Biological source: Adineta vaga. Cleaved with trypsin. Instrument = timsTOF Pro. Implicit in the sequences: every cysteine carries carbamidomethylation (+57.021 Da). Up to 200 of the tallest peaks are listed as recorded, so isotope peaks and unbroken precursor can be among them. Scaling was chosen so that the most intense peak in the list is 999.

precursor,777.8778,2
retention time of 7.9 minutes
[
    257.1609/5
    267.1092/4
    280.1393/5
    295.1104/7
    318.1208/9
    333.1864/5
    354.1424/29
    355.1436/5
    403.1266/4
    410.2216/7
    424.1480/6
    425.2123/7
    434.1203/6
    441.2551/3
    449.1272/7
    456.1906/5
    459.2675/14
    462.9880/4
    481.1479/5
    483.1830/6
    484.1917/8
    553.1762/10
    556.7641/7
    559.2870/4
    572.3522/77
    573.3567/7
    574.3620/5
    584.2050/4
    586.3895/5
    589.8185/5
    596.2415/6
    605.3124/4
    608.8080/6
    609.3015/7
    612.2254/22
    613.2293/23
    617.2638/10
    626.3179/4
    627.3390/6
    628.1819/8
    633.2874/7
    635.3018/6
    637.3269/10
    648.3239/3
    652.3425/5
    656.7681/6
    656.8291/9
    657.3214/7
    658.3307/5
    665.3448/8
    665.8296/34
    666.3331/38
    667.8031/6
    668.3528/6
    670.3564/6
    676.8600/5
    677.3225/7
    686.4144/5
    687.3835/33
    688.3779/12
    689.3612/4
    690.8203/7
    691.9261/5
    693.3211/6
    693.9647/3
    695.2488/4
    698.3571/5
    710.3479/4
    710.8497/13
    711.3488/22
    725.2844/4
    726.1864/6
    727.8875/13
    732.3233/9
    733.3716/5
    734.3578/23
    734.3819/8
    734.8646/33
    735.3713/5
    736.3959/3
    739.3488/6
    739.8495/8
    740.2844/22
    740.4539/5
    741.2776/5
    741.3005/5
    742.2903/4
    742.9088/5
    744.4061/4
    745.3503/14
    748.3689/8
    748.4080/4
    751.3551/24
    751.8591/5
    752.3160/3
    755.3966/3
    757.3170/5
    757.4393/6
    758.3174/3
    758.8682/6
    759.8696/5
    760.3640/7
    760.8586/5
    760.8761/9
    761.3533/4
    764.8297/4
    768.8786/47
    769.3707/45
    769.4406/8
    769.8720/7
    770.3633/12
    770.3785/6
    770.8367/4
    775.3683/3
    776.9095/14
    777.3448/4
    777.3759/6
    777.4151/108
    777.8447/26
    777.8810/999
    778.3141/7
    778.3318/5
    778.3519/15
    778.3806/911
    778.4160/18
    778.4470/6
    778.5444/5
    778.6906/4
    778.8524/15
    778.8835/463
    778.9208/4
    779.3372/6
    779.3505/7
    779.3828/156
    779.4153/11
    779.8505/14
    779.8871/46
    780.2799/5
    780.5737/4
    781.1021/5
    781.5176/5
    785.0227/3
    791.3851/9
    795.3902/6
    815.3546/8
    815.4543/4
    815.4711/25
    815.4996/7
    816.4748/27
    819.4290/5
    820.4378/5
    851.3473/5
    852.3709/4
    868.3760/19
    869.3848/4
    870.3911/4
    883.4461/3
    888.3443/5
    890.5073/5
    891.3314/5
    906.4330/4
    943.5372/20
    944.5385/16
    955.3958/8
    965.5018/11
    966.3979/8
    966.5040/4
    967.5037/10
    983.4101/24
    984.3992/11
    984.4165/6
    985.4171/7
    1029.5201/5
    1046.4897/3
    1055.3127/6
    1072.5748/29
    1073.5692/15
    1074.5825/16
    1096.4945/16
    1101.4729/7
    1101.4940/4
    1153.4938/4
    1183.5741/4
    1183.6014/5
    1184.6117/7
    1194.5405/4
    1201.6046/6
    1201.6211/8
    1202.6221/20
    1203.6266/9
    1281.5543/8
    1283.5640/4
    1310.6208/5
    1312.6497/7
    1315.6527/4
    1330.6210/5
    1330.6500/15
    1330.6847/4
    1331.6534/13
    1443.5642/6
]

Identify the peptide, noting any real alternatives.
SHEEEQKDLGQVR, high

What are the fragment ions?
777.8810 precursor(2+), 572.3522 y5, 768.8786 precursor-18(2+), 769.3707 precursor-17(2+), 666.3331 y11(2+) M+1, 665.8296 y11(2+), 734.8646 y12(2+) M+1, 687.3835 y6, 1072.5748 y9, 354.1424 b3, 815.4711 y7, 983.4101 b8, 734.3578 y12(2+), 740.2844 b6, 612.2254 b5, 943.5372 y8, 868.3760 b7, 944.5385 y8 M+1, 1096.4945 b9, 1073.5692 y9 M+1, 1330.6500 y11, 459.2675 y4, 1331.6534 y11 M+1, 656.8291 y11-18(2+), 966.3979 b8-17, 1281.5543 b11, 1201.6211 y10, 769.8720 precursor-17(2+) M+1, 573.3567 y5 M+1, 657.3214 y11-17(2+), 690.8203 b12(2+), 1312.6497 y11-18, 985.4171 b8 M+2, 1184.6117 y10-17, 770.3785 precursor-17(2+) M+2, 483.1830 b4, 670.3564 y6-17, 984.4165 b8 M+1, 355.1436 b3 M+1, 574.3620 y5 M+2, 257.1609 y2-17, 735.3713 y12(2+) M+2, 851.3473 b7-17, 1183.6014 y10-18, 267.1092 int HE, 869.3848 b7 M+1, 870.3911 b7 M+2, 1153.4938 b10, 441.2551 y4-18